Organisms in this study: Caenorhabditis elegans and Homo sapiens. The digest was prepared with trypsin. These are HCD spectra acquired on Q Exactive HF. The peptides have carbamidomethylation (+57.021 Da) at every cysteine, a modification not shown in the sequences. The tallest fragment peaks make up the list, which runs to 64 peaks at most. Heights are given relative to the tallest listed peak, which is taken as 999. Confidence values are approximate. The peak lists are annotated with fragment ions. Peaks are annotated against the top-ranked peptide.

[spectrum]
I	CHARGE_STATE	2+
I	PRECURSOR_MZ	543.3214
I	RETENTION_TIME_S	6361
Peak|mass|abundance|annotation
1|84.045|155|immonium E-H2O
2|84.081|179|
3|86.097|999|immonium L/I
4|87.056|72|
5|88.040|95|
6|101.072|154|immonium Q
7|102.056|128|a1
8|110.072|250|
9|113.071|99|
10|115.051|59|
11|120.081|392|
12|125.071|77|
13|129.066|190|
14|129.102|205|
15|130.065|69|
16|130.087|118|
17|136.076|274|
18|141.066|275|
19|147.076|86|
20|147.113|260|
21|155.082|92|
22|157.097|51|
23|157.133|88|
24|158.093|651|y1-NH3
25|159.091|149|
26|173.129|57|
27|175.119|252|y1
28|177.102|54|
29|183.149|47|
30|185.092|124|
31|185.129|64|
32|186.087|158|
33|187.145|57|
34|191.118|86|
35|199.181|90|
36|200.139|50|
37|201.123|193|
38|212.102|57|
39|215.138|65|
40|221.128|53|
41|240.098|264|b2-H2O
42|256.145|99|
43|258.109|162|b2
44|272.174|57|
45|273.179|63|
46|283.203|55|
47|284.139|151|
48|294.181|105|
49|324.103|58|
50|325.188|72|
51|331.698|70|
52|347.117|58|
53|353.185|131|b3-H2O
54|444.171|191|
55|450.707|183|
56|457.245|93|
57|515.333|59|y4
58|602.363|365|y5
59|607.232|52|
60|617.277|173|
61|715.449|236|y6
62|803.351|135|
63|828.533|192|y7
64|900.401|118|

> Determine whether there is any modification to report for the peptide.
No.

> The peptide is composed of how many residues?
It has 9 residues.

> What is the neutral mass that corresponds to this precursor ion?
1084.628 Da [(m/z − 1.00728) × 2].

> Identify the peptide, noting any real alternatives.
1. EQLLSQLVR (confidence 0.99)

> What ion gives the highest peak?
The signal at m/z 86.097 is annotated immonium L/I: the immonium ion of leucine or isoleucine.

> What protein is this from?
Protein CLASP-2 (cls-2, P32744, Caenorhabditis elegans), residues 81 to 89.

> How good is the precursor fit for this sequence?
m/z (calc) = 543.3193; error = +3.9 ppm.

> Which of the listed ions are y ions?
y1, y4, y5, y6 and y7.